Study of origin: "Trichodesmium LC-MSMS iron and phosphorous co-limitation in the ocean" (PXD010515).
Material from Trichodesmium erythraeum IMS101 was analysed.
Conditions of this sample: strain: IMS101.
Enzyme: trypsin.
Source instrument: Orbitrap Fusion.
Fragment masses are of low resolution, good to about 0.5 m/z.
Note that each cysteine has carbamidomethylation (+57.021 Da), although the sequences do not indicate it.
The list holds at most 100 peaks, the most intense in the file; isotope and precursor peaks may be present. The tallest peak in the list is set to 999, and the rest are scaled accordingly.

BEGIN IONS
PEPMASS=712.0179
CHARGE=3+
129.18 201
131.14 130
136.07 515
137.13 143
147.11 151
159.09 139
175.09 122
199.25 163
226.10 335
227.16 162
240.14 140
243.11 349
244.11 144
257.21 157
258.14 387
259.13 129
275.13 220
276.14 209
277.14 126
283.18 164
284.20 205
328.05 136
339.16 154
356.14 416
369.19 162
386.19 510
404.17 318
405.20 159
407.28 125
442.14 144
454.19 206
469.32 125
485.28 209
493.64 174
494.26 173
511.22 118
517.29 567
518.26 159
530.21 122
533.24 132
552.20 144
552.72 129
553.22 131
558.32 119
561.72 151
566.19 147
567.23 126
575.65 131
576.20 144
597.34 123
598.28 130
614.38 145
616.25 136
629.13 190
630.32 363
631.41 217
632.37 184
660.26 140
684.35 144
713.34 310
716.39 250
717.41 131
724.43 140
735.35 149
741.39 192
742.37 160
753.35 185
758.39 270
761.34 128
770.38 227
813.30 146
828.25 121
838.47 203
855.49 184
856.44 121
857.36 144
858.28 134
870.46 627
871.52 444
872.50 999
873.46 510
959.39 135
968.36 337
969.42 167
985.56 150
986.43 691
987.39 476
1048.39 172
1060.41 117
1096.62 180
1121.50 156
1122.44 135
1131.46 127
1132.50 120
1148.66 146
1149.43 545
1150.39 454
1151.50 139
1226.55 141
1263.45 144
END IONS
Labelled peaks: y1 at 147.11, y2 at 275.13, y3 at 404.17, y4 at 517.29, y5 at 630.32, y6 at 758.39, y7 at 872.50, y8 at 985.56, y9 at 1148.66, b2 at 159.09, b8 at 770.38, b9 at 857.36, b10 at 986.43, b10²⁺ at 493.64, b11 at 1149.43, y2-NH3 at 258.14, y6-NH3 at 741.39, b11-H2O at 1131.46, immonium Y at 136.07, y4 iso1 at 518.26, y7 iso1 at 873.46, b10 iso1 at 987.39, b11 iso1 at 1150.39
Rank 1: TGGTTQHSSEYINQLLEQK
Match confidence: 99%
Modified residues: none; Elemental formula: C90H144N26O34; Calculated monoisotopic mass: 2133.0338 Da; Share of listed intensity explained: 37%; From protein: Peptidase M16-like (Tery_2774, Q110W7); Protein positions: 110-128; Protein's organism: Trichodesmium erythraeum; Order not shown by the fragments: T1-G2, G3-S8